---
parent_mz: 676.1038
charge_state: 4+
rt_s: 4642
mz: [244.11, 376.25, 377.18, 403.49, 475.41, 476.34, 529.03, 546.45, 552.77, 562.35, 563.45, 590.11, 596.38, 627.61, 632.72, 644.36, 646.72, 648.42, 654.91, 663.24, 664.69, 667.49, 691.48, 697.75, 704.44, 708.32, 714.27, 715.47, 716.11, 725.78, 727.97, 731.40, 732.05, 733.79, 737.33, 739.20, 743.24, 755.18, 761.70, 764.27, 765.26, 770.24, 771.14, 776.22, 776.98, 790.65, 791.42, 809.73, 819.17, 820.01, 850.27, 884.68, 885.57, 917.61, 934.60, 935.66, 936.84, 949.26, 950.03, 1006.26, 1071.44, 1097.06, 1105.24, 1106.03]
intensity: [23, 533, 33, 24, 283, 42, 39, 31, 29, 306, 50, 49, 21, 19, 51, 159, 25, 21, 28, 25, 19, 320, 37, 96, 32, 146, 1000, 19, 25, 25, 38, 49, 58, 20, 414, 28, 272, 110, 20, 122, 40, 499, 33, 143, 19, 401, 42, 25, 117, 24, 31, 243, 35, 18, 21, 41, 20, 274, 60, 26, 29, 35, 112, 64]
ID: (tmt)-TSLFENDK(tmt)DAGMENESVK(tmt)
ID confidence: 0.99
Formula: C107[13C]12H192N25[15N]3O40S
Precursor mass error: -0.9 ppm
Share of listed intensity explained: 38%
Backbone bonds with an ion: 10 of 17
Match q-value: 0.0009
Neutral mass: 2700.386 Da
Residues the ladder does not order: T1-K8
Matched peaks: 376.25 -> y1; 790.65 -> b10^2; 562.35 -> y3; 475.41 -> y2; 949.26 -> b13^2; 884.68 -> b12^2; 819.17 -> b11^2; 1105.24 -> b16-H2O^2; 755.18 -> b9^2; 697.75 -> b8^2; 563.45 -> y3 13C; 476.34 -> y2 13C; 691.48 -> y4; 377.18 -> y1 13C; 654.91 -> y10^2; 934.60 -> y6

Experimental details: Sample from Homo sapiens. Sample details: fraction: 2. Proteolysis: trypsin. Spectra were acquired by CID fragmentation; the instrument was Orbitrap Fusion Lumos. Fragments were measured at unit resolution, so match them within 0.5 m/z.